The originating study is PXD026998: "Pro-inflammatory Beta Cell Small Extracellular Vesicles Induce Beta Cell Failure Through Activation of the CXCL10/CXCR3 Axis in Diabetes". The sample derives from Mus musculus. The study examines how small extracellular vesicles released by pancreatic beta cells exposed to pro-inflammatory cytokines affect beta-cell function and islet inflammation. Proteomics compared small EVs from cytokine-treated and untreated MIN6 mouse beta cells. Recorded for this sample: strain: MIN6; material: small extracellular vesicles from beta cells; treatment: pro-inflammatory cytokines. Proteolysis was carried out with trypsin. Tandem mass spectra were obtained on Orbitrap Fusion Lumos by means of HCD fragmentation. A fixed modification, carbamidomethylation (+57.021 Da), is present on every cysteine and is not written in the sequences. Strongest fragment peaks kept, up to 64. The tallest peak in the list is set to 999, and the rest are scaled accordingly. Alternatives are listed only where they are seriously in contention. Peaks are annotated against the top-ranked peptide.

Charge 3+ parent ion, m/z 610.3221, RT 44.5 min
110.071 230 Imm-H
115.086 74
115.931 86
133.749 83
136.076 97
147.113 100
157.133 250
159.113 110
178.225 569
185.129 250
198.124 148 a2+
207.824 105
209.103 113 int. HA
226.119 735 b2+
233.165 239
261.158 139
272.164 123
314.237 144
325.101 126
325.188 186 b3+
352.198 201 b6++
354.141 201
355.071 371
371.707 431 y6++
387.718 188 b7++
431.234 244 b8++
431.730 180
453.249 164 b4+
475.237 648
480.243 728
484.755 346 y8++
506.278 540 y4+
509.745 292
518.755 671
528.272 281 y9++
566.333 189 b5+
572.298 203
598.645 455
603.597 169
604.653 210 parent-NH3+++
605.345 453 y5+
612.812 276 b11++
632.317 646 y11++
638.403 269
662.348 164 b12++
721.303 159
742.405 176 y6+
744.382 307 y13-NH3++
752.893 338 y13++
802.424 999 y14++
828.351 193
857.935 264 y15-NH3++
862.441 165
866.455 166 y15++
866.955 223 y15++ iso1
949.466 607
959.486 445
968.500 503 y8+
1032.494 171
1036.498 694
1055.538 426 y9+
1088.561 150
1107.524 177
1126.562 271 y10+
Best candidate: PQVQIHASPEHVVMTR
Certainty: 99%
Mods: none
Formula: C79H129N25O23S
Calculated mass: 1827.9414 Da
Intensity explained: 50%
Bond coverage: 11 of 15
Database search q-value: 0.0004
Source protein: Inter-alpha-trypsin inhibitor heavy chain H4 (ITIH4, Q3T052)
Peptide ends: one end was not made by the enzyme
Residues whose order the peaks leave open: P9-E10, V13-R16